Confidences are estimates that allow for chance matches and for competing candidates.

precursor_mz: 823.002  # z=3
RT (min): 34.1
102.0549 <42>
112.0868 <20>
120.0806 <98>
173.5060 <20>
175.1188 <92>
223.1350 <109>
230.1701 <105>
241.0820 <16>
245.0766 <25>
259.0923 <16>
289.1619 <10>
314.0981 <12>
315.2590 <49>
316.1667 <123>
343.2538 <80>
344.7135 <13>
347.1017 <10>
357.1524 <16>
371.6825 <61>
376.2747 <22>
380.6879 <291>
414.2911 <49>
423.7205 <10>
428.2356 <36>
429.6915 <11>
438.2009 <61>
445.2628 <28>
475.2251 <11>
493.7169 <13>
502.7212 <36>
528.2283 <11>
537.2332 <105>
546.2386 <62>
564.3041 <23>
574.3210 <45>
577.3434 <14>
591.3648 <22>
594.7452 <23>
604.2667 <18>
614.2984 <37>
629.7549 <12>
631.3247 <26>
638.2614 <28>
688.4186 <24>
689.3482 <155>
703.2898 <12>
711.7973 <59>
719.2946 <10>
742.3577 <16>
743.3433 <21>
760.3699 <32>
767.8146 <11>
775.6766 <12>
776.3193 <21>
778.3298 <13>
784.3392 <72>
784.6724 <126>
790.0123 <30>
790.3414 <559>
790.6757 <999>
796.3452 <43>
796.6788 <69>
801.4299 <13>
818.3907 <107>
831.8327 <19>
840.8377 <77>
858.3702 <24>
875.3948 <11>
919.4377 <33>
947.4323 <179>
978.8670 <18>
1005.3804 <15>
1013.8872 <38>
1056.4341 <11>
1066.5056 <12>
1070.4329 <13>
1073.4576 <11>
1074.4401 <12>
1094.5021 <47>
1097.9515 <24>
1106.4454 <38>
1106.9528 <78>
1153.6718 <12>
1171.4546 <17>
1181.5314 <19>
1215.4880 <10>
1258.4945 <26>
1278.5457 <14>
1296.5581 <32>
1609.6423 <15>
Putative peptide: [TMT6plex]-IAC[Carbamidomethyl]DEEFSDS[Phospho]EDEGEGGRR
How sure: very high
Modifications: a TMT 6/10/11-plex tag on the N-terminus, carbamidomethylation on C3 and phosphorylation on S10
Chemical formula: C92[13C]4H149N27[15N]O44PS
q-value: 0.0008
Taxon: Homo sapiens
Residues the ladder does not order: G14-E15, G16-R18
Matched peaks:
  175.1188 y1
  445.2628 y4
  223.1350 y4^2+
  631.3247 y6
  316.1667 y6^2+
  760.3699 y7
  380.6879 y7^2+
  875.3948 y8
  438.2009 y8^2+
  502.7212 y9^2+
  343.2538 b1
  414.2911 b2
  574.3210 b3
  689.3482 b4
  818.3907 b5
  947.4323 b6
  1094.5021 b7
  1181.5314 b8
  1296.5581 b9
  428.2356 y4-17
  614.2984 y6-17
  742.3577 y7-18
  743.3433 y7-17
  371.6825 y7-18^2+
  858.3702 y8-17
  429.6915 y8-17^2+
  493.7169 y9-18^2+
  1073.4576 y10-98
  537.2332 y10-98^2+
  594.7452 y11-98^2+
  638.2614 y12-98^2+
  711.7973 y13-98^2+
  776.3193 y14-98^2+
  840.8377 y15-98^2+
  1013.8872 y18-98^2+
  1278.5457 b9-18
  1609.6423 b12-98
  1097.9515 b18-98^2+
  315.2590 a1
  919.4377 a6
  1066.5056 a7
  790.3414 p-98^3+
  241.0820 internal EE-18
  245.0766 internal DE
  259.0923 internal EE
  347.1017 internal AC[Carbamidomethyl]D
  102.0549 imm(E)
  112.0868 imm(R-17)
  120.0806 imm(F)
  230.1701 intact tag
  790.6757 p-98^3+ isotope

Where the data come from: The sample analysed here came from Homo sapiens. The digesting enzyme was trypsin. Tandem mass spectra were obtained on LTQ Orbitrap by means of HCD fragmentation.